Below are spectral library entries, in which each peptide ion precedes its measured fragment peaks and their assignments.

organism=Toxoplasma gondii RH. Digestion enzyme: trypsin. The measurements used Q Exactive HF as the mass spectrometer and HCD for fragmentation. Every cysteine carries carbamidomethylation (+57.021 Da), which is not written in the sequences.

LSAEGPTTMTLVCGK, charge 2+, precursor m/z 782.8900
(110.072,0.06)
(120.081,0.17)
(127.087,0.06) <internal-GP-CO>
(127.229,0.06)
(129.066,0.07)
(129.103,0.19) <y1-H2O>
(130.086,0.09) <y1-NH3>
(131.082,0.12) <internal-SA-CO>
(133.043,0.05) <immonium C(cam)>
(136.076,0.24)
(141.067,0.07) <internal-SA-H2O>
(147.113,0.11) <y1>
(155.082,0.12) <internal-GP>
(155.118,0.08)
(158.094,0.06)
(159.077,0.29) <internal-SA>
(159.091,0.08)
(159.112,0.10)
(160.681,0.04)
(169.098,0.06)
(171.113,0.06) <internal-PT-CO>
(173.092,0.11) <internal-AE-CO>
(173.129,0.31) <a2>
(175.119,0.27)
(181.098,0.08) <internal-PT-H2O>
(183.113,0.59) <b2-H2O>
(187.072,0.13) <internal-EG>
(187.108,0.08) <y2-NH3>
(191.535,0.05)
(199.108,0.07) <internal-PT>
(201.087,0.27) <internal-AE>
(201.123,0.40) <b2>
(204.135,0.32) <y2>
(213.528,0.05)
(215.139,0.06) <internal-TL>
(220.555,1.00)
(227.140,0.08)
(233.129,0.11)
(238.120,0.06) <internal-GPT-H2O>
(244.131,0.06)
(254.150,0.59) <b3-H2O>
(256.130,0.12) <internal-GPT>
(258.109,0.20) <internal-AEG>
(258.144,0.08)
(261.124,0.05)
(264.134,0.05)
(272.161,0.12) <b3>
(282.145,0.08) <internal-PTT-H2O>
(288.119,0.14) <internal-SAE>
(300.157,0.07) <internal-PTT>
(321.161,0.06)
(327.131,0.06)
(330.146,0.05)
(334.143,0.06) <internal-TTM>
(338.178,0.07)
(344.124,0.07)
(345.142,0.10) <internal-SAEG>
(347.138,0.05) <y3-NH3>
(355.199,0.05)
(361.221,0.20)
(364.164,0.79) <y3>
(373.213,0.07)
(420.221,0.08)
(430.233,0.07)
(432.192,0.11)
(463.235,0.42) <y4>
(497.256,0.05)
(514.230,0.06)
(533.310,0.08)
(545.276,0.09) <y10-H2O++>
(551.255,0.06)
(554.283,0.08) <y10++>
(576.320,0.26) <y5>
(594.982,0.06)
(625.306,0.07)
(677.368,0.33) <y6>
(736.374,0.08)
(737.388,0.06)
(760.435,0.19)
(808.408,0.36) <y7>
(820.456,0.08)
(848.448,0.05)
(849.455,0.12)
(850.435,0.06)
(909.457,0.35) <y8>
(912.455,0.07)
(1010.509,0.18) <y9>
(1011.525,0.09)
(1107.558,0.33) <y10>
(1110.549,0.06)
(1164.577,0.63) <y11>
(1202.656,0.08)
(1203.669,0.20)
(1293.621,0.13) <y12>
(1346.697,0.07)
Match confidence: 0.99

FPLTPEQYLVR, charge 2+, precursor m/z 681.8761
(101.072,0.05) <immonium Q>
(120.081,0.27) <immonium F>
(125.262,0.03)
(130.086,0.03)
(136.076,0.08) <immonium Y>
(175.120,0.15) <y1>
(183.150,0.25) <internal-PL-CO>
(187.143,0.05) <internal-LT-CO>
(199.108,0.05) <internal-TP>
(211.144,0.23) <internal-PL>
(215.140,0.08) <internal-LT>
(217.134,0.29) <a2>
(219.899,0.33)
(219.926,0.14)
(245.129,0.26) <b2>
(263.140,0.33)
(268.166,0.04)
(274.189,0.04) <y2>
(294.183,0.07) <internal-PLT-H2O>
(312.193,0.20) <internal-PLT>
(340.202,0.08) <b3-H2O>
(355.160,0.07) <internal-PEQ>
(358.213,0.07) <b3>
(431.267,0.06) <a4>
(441.253,0.06) <b4-H2O>
(452.752,0.04) <y7++>
(453.246,0.03)
(459.261,0.10) <b4>
(494.268,0.06) <y8-H2O++>
(509.434,0.04)
(550.814,0.03) <y9-H2O++>
(599.837,0.05) <y10-NH3++>
(678.399,0.12) <y5>
(807.436,0.06) <y6>
(904.492,1.00) <y7>
(961.517,0.11)
(1005.543,0.32) <y8>
(1118.625,0.30) <y9>
Match confidence: 0.99

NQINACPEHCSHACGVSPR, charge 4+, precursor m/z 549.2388
(155.082,0.22)
(159.092,0.31)
(175.120,0.47) <y1>
(181.061,0.25)
(183.078,0.20)
(195.090,0.26)
(200.103,0.26)
(201.124,0.20)
(209.057,0.18)
(226.083,0.28) <b2-NH3>
(228.137,0.15) <internal-IN>
(232.592,0.16)
(243.110,0.43) <b2>
(267.111,0.22) <internal-EH>
(272.173,0.55) <y2>
(315.058,0.15)
(342.400,0.16)
(346.118,0.22) <internal-NAC>
(355.819,0.19)
(359.205,0.28) <y3>
(392.177,0.19)
(465.739,0.19)
(498.553,0.44) <y13+++>
(515.291,0.20) <y5>
(539.764,0.16)
(634.280,0.54) <y11++>
(666.836,0.21)
(673.831,0.21)
(675.327,0.47) <y6>
(690.292,0.18) <y12-NH3++>
(722.872,0.24)
(746.360,0.54) <y7>
(747.330,1.00) <y13++>
(748.388,0.33)
(822.350,0.18)
(827.342,0.32) <y14++>
(883.417,0.22) <y8>
(970.451,0.25) <y9>
(1130.481,0.26) <y10>
(1995.258,0.19)
(2050.805,0.20)
Match confidence: 0.99

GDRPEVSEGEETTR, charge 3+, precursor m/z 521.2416
(110.072,0.44)
(112.088,0.05) <immonium R-NH3>
(115.087,0.07)
(116.072,0.07)
(120.082,0.09)
(126.056,0.07)
(129.067,0.05)
(129.103,0.34)
(130.050,0.11)
(136.076,0.28)
(141.067,0.08)
(144.787,0.04)
(147.982,0.04)
(148.019,0.04)
(154.051,0.06)
(159.077,0.15)
(159.091,0.07)
(167.056,0.43)
(169.052,0.10)
(171.077,0.07)
(175.120,0.27) <y1>
(187.072,0.15)
(189.088,0.12)
(199.073,0.13)
(217.083,0.08)
(220.469,0.31)
(220.496,0.26)
(223.065,0.10)
(238.076,0.07)
(239.095,0.14)
(241.089,0.06)
(257.162,0.12)
(259.142,0.06) <y2-NH3>
(264.557,0.04)
(266.072,0.12)
(276.167,0.10) <y2>
(281.054,0.05)
(288.684,0.06)
(299.062,0.81)
(299.098,0.07)
(301.060,1.00)
(302.580,0.07)
(313.667,0.07)
(328.171,0.05)
(329.157,0.13) <b3>
(344.978,0.11)
(346.975,0.21)
(361.028,0.15)
(370.689,0.06)
(371.190,0.12)
(377.215,0.29) <y3>
(416.261,0.12)
(417.035,0.26)
(426.199,0.06)
(426.799,0.06)
(427.737,0.05)
(431.757,0.05)
(468.225,0.06)
(488.246,0.07) <y4-H2O>
(498.242,0.06)
(506.257,0.28) <y4>
(513.318,0.19)
(527.258,0.07) <a5>
(555.253,0.57) <b5>
(595.862,0.06)
(617.290,0.06) <y11++>
(626.329,0.10) <a6>
(635.304,0.15) <y5>
(644.318,0.09)
(654.325,0.21) <b6>
(692.321,0.48) <y6>
(723.348,0.14) <b7-H2O>
(741.365,0.20) <b7>
(753.314,0.06)
(821.375,0.11) <y7>
(842.405,0.08)
(870.419,0.06)
(908.395,0.07) <y8>
(927.414,0.07) <b9>
(1220.143,0.05)
Match confidence: 0.99